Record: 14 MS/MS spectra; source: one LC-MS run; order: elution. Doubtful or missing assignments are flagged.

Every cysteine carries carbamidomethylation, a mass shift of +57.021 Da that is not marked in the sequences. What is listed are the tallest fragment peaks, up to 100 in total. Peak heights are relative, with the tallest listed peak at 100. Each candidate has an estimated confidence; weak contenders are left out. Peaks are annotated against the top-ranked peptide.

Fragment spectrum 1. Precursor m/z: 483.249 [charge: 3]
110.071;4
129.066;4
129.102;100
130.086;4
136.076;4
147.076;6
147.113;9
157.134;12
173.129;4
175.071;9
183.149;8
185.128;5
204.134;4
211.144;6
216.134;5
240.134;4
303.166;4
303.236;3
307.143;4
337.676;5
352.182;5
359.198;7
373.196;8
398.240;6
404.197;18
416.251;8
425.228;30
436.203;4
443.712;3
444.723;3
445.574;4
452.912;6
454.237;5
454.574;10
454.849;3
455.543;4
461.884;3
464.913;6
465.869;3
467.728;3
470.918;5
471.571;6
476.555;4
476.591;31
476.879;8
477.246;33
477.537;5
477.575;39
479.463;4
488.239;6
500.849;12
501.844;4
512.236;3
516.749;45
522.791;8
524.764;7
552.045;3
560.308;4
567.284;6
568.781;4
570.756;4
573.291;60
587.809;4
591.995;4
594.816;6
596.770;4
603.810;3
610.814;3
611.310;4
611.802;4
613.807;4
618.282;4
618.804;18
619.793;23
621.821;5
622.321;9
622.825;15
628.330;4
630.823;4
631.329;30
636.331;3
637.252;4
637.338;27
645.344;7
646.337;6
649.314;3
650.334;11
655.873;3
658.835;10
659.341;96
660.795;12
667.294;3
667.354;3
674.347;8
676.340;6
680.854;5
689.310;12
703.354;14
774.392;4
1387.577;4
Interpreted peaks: y1-H2O = 129.102; y1-NH3 = 130.086; a2 = 147.076; y1 = 147.113; b2 = 175.071; b3 = 303.166; y2 = 307.143; b7^2+ = 337.676; y6^2+ = 352.182; b8^2+ = 373.196; b4-H2O = 398.240; y3 = 404.197; b4 = 416.251; y12^3+ = 425.228; y8-NH3^2+ = 436.203; y8^2+ = 444.723; y13^3+ = 454.237; prec-H2O^3+ = 477.246; prec-NH3^3+ = 477.575; y9^2+ = 488.239; y10^2+ = 516.749; b6 = 560.308; y11^2+ = 573.291; y12-H2O^2+ = 628.330; y12^2+ = 637.338; y5 = 646.337; b7 = 674.347; y13^2+ = 680.854; y6 = 703.354; y7 = 774.392
First choice: SSKLGSNAGNKPCK
P(correct): 99%
Other possibilities: n/a
Observed mass: 1446.725 Da

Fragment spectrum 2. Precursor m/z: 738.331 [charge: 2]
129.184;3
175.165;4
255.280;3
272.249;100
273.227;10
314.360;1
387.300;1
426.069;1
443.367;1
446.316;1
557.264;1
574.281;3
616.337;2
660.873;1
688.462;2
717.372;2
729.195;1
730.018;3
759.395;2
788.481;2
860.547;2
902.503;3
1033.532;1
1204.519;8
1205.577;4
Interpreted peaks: -
First choice: KGQEMNATGGDDPR
P(correct): 60%
Other possibilities: other - 40%
Observed mass: 1474.647 Da

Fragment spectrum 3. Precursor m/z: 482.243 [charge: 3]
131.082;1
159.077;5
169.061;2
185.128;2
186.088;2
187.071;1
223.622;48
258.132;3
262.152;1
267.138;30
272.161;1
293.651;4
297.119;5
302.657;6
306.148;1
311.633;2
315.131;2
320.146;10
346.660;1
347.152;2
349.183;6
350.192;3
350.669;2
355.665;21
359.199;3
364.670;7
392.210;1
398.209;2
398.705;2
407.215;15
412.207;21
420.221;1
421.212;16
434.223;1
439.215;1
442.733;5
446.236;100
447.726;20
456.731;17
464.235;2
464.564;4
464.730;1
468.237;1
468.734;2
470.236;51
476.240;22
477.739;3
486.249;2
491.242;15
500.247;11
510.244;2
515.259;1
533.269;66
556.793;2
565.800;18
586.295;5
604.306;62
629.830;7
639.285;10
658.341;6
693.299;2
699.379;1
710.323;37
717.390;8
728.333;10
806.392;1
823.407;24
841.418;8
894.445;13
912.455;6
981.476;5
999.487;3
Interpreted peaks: a2 = 159.077; b2-H2O = 169.061; int. AL = 185.128; int. GQ = 186.088; b2 = 187.071; y4^2+ = 223.622; y5-H2O^2+ = 258.132; y2 = 262.152; y5^2+ = 267.138; int. LAS = 272.161; y6-H2O^2+ = 293.651; b3-H2O = 297.119; y6^2+ = 302.657; b3 = 315.131; b6-H2O^2+ = 320.146; y3 = 349.183; y7-H2O^2+ = 350.192; b7-H2O^2+ = 355.665; y7^2+ = 359.199; b7^2+ = 364.670; b8-H2O^2+ = 412.207; y12^3+ = 420.221; b8^2+ = 421.212; y4 = 446.236; b9-H2O^2+ = 447.726; b9^2+ = 456.731; prec-H2O^3+ = 476.240; b10-H2O^2+ = 491.242; b10^2+ = 500.247; b5-H2O = 510.244; y5-H2O = 515.259; y5 = 533.269; y11-H2O^2+ = 556.793; y11^2+ = 565.800; y6-H2O = 586.295; y6 = 604.306; y12^2+ = 629.830; b6-H2O = 639.285; y13^2+ = 658.341; y7-H2O = 699.379; b7-H2O = 710.323; y7 = 717.390; b7 = 728.333; b8-H2O = 823.407; b8 = 841.418; b9-H2O = 894.445; b9 = 912.455; b10-H2O = 981.476; b10 = 999.487
First choice: EGQGREALASPSSR
P(correct): 99%
Other possibilities: n/a
Observed mass: 1443.707 Da

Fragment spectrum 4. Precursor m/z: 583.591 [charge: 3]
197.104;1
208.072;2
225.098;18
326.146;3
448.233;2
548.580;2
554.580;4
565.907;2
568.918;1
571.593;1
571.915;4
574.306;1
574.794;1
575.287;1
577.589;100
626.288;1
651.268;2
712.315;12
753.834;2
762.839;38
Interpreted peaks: a2 = 197.104; b2 = 225.098; b3 = 326.146; y3 = 448.233; y13^3+ = 554.580; prec-H2O^3+ = 577.589; y9^2+ = 626.288; b11^2+ = 651.268; y11^2+ = 712.315; y12-H2O^2+ = 753.834; y12^2+ = 762.839
First choice: SHTGDRPFQCDLCR
P(correct): 90%
Other possibilities: n/a
Observed mass: 1747.751 Da

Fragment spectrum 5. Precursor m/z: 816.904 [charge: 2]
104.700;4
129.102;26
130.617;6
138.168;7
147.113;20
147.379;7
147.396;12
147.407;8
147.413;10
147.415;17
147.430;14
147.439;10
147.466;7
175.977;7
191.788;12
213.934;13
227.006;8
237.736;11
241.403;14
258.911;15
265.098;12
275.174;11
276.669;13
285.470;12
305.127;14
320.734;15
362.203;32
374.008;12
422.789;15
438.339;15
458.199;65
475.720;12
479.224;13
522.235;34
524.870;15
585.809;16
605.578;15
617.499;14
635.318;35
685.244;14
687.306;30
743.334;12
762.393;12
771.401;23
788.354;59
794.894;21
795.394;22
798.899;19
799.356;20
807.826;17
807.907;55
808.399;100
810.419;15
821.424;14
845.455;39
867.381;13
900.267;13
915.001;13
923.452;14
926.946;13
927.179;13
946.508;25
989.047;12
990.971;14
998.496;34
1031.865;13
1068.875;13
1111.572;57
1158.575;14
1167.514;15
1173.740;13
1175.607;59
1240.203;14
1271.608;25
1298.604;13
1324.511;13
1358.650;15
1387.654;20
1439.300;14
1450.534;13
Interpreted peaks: y1-H2O = 129.102; y1 = 147.113; y2 = 275.174; y3 = 362.203; b4 = 458.199; y4 = 522.235; y5 = 635.318; b6 = 687.306; b7 = 788.354; prec-H2O^2+ = 807.907; prec-NH3^2+ = 808.399; y7 = 845.455; y8 = 946.508; b9 = 998.496; b10 = 1111.572; y10-NH3 = 1158.575; y10 = 1175.607; b11 = 1271.608; b12 = 1358.650
First choice: RDADTQTPLLCSQK
P(correct): 99%
Other possibilities: n/a
Observed mass: 1631.793 Da

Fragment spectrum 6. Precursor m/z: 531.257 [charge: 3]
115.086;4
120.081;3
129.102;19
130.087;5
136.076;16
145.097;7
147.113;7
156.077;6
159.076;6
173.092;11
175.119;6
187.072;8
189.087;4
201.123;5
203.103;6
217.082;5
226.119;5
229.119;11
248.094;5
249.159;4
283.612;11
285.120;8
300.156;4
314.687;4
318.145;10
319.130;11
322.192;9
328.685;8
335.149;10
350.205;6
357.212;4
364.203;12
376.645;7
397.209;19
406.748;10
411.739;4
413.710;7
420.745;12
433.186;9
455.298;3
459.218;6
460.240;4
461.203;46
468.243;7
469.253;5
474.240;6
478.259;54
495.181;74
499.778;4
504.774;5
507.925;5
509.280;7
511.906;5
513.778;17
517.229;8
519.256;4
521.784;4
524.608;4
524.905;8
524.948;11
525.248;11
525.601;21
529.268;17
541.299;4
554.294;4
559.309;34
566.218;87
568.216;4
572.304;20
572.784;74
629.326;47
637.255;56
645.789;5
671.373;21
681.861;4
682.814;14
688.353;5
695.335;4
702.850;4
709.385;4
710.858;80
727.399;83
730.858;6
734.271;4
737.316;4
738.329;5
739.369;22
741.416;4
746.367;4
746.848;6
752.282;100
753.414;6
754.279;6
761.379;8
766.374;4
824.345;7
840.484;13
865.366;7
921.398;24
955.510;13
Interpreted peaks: int. DA-CO = 159.076; y1 = 175.119; int. DA = 187.072; int. EV-CO = 201.123; b2 = 203.103; int. EV = 229.119; y3^2+ = 248.094; y4^2+ = 283.612; int. ALD = 300.156; y5^2+ = 319.130; b6^2+ = 328.685; y2 = 335.149; int. KEV = 357.212; b7^2+ = 364.203; y6^2+ = 376.645; int. EVPA = 397.209; b8-H2O^2+ = 411.739; b8^2+ = 420.745; y7^2+ = 433.186; b4 = 460.240; int. PALDA = 468.243; b9-H2O^2+ = 469.253; b9^2+ = 478.259; y3 = 495.181; b10-H2O^2+ = 504.774; b10^2+ = 513.778; y9^2+ = 517.229; b5-H2O = 541.299; b5 = 559.309; y4 = 566.218; y5 = 637.255; y12^2+ = 695.335; b7-H2O = 709.385; b7 = 727.399; y6-H2O = 734.271; y6 = 752.282; b8 = 840.484; y7 = 865.366; b9 = 955.510
First choice: TTKEVPALDAACCR
P(correct): 99%
Other possibilities: n/a
Observed mass: 1590.749 Da

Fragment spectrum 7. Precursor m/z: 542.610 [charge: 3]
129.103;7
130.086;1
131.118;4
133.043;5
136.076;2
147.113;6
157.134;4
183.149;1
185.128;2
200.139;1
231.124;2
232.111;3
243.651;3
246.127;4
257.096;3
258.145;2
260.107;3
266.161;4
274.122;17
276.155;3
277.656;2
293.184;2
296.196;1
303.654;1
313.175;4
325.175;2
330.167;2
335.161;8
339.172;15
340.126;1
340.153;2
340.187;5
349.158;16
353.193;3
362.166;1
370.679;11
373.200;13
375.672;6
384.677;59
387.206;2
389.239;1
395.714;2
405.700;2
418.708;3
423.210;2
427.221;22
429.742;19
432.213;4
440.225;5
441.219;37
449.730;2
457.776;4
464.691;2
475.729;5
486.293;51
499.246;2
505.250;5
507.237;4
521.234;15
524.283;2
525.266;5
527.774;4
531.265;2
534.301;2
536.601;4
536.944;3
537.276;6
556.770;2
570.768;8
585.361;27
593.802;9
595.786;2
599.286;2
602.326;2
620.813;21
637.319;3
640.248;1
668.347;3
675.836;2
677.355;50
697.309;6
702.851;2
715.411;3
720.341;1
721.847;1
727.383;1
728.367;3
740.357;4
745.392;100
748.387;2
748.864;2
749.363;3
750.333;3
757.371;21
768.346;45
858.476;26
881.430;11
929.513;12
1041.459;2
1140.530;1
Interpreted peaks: y1-H2O = 129.103; y1-NH3 = 130.086; imm(C(cam)) = 133.043; y1 = 147.113; int. AI-CO = 157.134; int. AI = 185.128; int. CV-CO = 232.111; y4^2+ = 243.651; int. IC-CO = 246.127; y2-H2O = 258.145; int. CV = 260.107; b2 = 266.161; int. IC = 274.122; y2 = 276.155; y5^2+ = 293.184; b6-H2O^2+ = 340.153; int. PLE = 340.187; b6^2+ = 349.158; b3 = 353.193; y6^2+ = 373.200; b7-H2O^2+ = 375.672; b7^2+ = 384.677; y3 = 389.239; y7^2+ = 429.742; b8-H2O^2+ = 432.213; b4 = 440.225; b8^2+ = 441.219; y4 = 486.293; b9^2+ = 521.234; prec-H2O^3+ = 536.601; b5 = 537.276; b10^2+ = 570.768; y5 = 585.361; y10^2+ = 593.802; y11^2+ = 637.319; b12^2+ = 675.836; b6 = 697.309; y6-H2O = 727.383; y6-NH3 = 728.367; b13^2+ = 740.357; y6 = 745.392; y13^2+ = 749.363; b7-H2O = 750.333; b7 = 768.346; y7 = 858.476; b8 = 881.430; y8 = 929.513; b9 = 1041.459; b10 = 1140.530
First choice: KHSSPCAICVPLEK
P(correct): 99%
Other possibilities: n/a
Observed mass: 1624.808 Da

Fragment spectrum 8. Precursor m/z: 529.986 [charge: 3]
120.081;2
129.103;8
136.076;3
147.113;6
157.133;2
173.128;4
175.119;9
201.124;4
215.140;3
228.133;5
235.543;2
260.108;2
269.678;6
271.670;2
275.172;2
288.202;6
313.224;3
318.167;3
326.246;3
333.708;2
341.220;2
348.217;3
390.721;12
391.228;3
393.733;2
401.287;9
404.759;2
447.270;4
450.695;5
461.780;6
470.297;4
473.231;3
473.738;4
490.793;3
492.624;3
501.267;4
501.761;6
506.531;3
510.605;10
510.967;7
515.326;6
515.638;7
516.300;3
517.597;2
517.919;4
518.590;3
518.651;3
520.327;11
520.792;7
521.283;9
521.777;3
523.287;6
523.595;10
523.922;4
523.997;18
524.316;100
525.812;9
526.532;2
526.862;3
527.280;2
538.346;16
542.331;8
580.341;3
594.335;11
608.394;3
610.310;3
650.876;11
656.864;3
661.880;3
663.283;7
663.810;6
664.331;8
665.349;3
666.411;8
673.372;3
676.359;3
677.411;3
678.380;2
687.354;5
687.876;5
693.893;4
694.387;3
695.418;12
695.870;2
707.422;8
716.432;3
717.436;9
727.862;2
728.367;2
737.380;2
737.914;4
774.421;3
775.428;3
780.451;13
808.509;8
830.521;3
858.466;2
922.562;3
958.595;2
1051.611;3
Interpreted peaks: int. SI-CO = 173.128; y1 = 175.119; int. SI = 201.124; y4^2+ = 269.678; y2 = 288.202; y5^2+ = 333.708; b7^2+ = 348.217; y6^2+ = 390.721; y3 = 401.287; b8^2+ = 404.759; y7^2+ = 447.270; b9^2+ = 461.780; y8^2+ = 490.793; b5-NH3 = 520.327; prec-NH3^3+ = 524.316; b10^2+ = 525.812; y4 = 538.346; b11^2+ = 594.335; b6 = 608.394; b12^2+ = 650.876; y5 = 666.411; b7-H2O = 677.411; b7-NH3 = 678.380; b7 = 695.418; b13^2+ = 707.422; y6 = 780.451; b8 = 808.509; b9 = 922.562; y9 = 1051.611
First choice: IPRAVASINQHLLR
P(correct): 99%
Other possibilities: n/a
Observed mass: 1586.936 Da

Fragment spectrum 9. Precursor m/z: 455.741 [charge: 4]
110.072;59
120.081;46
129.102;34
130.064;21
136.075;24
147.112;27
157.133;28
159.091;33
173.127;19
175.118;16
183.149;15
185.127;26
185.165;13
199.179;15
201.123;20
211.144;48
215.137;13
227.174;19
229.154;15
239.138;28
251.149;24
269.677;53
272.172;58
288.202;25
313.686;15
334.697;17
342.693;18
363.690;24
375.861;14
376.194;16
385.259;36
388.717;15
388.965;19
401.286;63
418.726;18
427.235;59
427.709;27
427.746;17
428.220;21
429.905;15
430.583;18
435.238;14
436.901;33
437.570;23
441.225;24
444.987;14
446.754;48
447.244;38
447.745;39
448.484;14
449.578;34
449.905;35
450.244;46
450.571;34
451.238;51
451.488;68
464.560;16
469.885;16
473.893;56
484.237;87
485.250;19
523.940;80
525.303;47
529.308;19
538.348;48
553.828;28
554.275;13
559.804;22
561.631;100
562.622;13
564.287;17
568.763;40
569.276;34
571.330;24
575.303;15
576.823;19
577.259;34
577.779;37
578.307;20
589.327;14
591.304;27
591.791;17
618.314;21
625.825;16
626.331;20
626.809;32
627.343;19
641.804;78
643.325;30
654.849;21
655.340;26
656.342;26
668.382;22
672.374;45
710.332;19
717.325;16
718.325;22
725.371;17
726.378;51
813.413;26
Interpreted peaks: imm(H) = 110.072; imm(W) = 159.091; y1 = 175.118; b2 = 251.149; y4^2+ = 269.677; y2 = 288.202; y3 = 401.286; y6-NH3^2+ = 418.726; y6^2+ = 427.235; y10^3+ = 428.220; prec-H2O^4+ = 451.238; prec-NH3^4+ = 451.488; b11^3+ = 473.893; b8^2+ = 484.237; y12^3+ = 523.940; y4 = 538.348; y13^3+ = 561.631; b9-NH3^2+ = 568.763; b10^2+ = 641.804; b11^2+ = 710.332
First choice: HLMRVSQDWEHLIR
P(correct): 98%
Other possibilities: n/a
Observed mass: 1818.935 Da

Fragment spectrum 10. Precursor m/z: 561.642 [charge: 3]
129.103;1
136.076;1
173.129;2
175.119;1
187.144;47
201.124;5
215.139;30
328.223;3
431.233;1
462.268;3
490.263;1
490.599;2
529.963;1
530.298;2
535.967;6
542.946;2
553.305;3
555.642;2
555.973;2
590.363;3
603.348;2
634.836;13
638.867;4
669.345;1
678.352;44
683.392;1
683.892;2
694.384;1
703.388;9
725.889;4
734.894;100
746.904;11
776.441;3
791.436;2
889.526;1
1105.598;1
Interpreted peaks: imm(Y) = 136.076; int. LS-CO = 173.129; y1 = 175.119; a2 = 187.144; int. LS = 201.124; b2 = 215.139; b3 = 328.223; y4 = 462.268; y12^3+ = 490.263; y12^3+ isotope = 490.599; y9^2+ = 553.305; prec-H2O^3+ = 555.642; prec-NH3^3+ = 555.973; y5 = 590.363; y10^2+ = 634.836; y11-H2O^2+ = 669.345; y11^2+ = 678.352; y12-H2O^2+ = 725.889; y12^2+ = 734.894; y6 = 776.441; y13^2+ = 791.436; y7 = 889.526; y9 = 1105.598
First choice: TLLSYSELWKSSLR
P(correct): 99%
Other possibilities: n/a
Observed mass: 1681.904 Da

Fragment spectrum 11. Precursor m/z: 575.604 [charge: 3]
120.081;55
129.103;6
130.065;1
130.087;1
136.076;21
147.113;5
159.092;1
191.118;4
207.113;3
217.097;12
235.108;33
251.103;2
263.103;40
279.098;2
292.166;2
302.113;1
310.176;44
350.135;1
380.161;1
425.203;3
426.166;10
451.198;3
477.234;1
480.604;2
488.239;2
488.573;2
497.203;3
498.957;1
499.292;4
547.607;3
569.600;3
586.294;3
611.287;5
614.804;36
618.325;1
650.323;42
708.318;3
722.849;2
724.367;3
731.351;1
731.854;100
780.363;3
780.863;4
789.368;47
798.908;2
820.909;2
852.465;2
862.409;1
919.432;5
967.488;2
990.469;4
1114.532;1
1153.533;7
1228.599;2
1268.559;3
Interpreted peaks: imm(F) = 120.081; y1-H2O = 129.103; y1-NH3 = 130.087; imm(Y) = 136.076; y1 = 147.113; imm(W) = 159.092; a2 = 235.108; int. DY-CO = 251.103; b2 = 263.103; int. DY = 279.098; y2-H2O = 292.166; int. WD = 302.113; y2 = 310.176; int. DYA = 350.135; y3 = 425.203; b3 = 426.166; y12^3+ = 488.239; y12^3+ isotope = 488.573; b4 = 497.203; prec-H2O^3+ = 569.600; y9^2+ = 586.294; y4 = 611.287; y10^2+ = 614.804; y11^2+ = 650.323; b12^2+ = 708.318; y12-H2O^2+ = 722.849; y5 = 724.367; y12^2+ = 731.854; y13-H2O^2+ = 780.363; y13-H2O^2+ isotope = 780.863; y13^2+ = 789.368; y6 = 852.465; y7 = 967.488; y10 = 1228.599
First choice: FDYAGGFDKIWDYK
P(correct): 99%
Other possibilities: n/a
Observed mass: 1723.790 Da

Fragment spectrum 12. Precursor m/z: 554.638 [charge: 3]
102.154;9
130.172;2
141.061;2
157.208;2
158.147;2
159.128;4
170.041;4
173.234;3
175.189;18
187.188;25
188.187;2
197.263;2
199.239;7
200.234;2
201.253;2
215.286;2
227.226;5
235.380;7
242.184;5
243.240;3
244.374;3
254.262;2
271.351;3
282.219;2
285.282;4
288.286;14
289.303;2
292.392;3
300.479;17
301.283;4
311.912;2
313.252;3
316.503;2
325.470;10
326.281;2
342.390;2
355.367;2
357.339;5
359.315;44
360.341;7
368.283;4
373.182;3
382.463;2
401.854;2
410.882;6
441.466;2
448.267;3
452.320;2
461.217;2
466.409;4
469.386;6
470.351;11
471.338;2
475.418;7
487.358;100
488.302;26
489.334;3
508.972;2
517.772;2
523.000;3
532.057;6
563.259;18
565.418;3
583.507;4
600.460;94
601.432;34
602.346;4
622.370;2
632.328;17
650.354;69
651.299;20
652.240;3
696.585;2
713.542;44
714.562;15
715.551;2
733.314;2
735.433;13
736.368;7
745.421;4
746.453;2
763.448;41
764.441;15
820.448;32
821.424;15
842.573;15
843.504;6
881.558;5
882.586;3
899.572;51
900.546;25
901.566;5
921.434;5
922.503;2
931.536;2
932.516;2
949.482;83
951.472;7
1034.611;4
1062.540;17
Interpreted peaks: b6-H2O^2+ = 373.182; b4 = 563.259; b9 = 1062.540
First choice: RQYDSIGELLQALR
P(correct): 60%
Other possibilities: other - 40%
Observed mass: 1660.892 Da

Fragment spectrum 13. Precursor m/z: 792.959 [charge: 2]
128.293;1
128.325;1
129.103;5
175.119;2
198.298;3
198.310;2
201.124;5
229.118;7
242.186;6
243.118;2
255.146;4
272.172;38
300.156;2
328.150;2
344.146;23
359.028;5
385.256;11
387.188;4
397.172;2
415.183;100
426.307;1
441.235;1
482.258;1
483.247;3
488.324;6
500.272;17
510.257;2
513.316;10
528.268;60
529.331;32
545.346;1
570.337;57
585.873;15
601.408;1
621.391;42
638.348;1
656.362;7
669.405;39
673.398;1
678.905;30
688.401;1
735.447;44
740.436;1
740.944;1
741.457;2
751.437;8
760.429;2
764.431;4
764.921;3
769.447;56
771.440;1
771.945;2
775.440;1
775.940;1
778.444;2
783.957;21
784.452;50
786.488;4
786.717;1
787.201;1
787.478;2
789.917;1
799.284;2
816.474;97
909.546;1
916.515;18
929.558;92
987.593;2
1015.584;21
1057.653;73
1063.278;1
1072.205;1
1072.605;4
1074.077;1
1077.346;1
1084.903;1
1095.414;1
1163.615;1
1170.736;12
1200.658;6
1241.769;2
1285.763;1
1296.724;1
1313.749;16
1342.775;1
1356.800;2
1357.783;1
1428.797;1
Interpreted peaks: y1 = 175.119; a2 = 201.124; b2 = 229.118; int. IK = 242.186; y2-NH3 = 255.146; y2 = 272.172; int. LDA = 300.156; b3 = 344.146; y3 = 385.256; a4 = 387.188; b4-H2O = 397.172; b4 = 415.183; int. AIKL = 426.307; int. KLFV = 488.324; a5 = 500.272; b5-H2O = 510.257; y4 = 513.316; b5 = 528.268; y9^2+ = 529.331; y5 = 570.337; y10^2+ = 585.873; y11^2+ = 621.391; b6-H2O = 638.348; b6 = 656.362; y6 = 669.405; y12^2+ = 678.905; y13^2+ = 735.447; b7-H2O = 751.437; b7 = 769.447; prec-H2O^2+ = 783.957; prec-NH3^2+ = 784.452; y7 = 816.474; b8 = 916.515; y8 = 929.558; a9 = 987.593; b9 = 1015.584; y9 = 1057.653; b10 = 1072.605; y10 = 1170.736; b11 = 1200.658; y11 = 1241.769; b12-NH3 = 1296.724; b12 = 1313.749; y12 = 1356.800
First choice: DLDAIKLFVGQIPR
P(correct): 99%
Other possibilities: n/a
Observed mass: 1583.903 Da

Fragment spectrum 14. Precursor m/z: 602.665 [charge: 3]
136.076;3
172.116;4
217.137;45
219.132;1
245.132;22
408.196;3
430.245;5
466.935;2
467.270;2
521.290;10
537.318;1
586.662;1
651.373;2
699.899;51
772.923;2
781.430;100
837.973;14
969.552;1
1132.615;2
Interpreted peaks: imm(Y) = 136.076; a2 = 217.137; b2 = 245.132; b3 = 408.196; y3 = 430.245; y11^3+ = 466.935; y11^3+ isotope = 467.270; y12^3+ = 521.290; y8^2+ = 537.318; y10^2+ = 651.373; y11^2+ = 699.899; y12-NH3^2+ = 772.923; y12^2+ = 781.430; y13^2+ = 837.973
First choice: MIYPLDLFRNIPWK
P(correct): 90%
Other possibilities: n/a
Observed mass: 1804.973 Da

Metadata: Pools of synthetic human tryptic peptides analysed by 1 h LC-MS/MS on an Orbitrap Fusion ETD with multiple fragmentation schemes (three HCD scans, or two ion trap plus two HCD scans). Sample details: run type: standard. How were the ions fragmented? By HCD. Material: synthetic peptides.